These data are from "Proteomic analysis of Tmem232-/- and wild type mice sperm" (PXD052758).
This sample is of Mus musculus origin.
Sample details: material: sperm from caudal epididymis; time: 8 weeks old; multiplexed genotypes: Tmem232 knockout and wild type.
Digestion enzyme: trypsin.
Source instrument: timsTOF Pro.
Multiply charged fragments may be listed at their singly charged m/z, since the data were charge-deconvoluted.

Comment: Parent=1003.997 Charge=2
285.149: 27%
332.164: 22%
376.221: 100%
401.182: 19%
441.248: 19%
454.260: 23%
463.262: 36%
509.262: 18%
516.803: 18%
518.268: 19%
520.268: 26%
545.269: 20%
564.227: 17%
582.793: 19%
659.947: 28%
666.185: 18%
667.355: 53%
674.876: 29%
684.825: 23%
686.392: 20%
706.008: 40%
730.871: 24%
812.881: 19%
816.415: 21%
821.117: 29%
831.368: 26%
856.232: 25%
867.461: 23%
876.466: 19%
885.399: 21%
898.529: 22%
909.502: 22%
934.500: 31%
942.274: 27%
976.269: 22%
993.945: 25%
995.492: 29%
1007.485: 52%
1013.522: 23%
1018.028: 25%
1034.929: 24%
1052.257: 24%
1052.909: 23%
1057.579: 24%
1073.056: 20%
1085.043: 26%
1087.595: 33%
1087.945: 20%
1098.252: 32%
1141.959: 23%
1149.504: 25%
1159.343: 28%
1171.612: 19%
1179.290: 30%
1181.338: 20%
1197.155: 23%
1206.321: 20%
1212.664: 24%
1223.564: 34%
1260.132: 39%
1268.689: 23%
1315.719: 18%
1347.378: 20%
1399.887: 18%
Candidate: AVIGDHGDEIFSVFGSPFL
Confidence: likely
Peak labels: 376.221 = y3, 463.262 = y4, 520.268 = y5, 667.355 = y6, 995.492 = precursor-NH3^2, 1007.485 = b10, 1223.564 = b12-H2O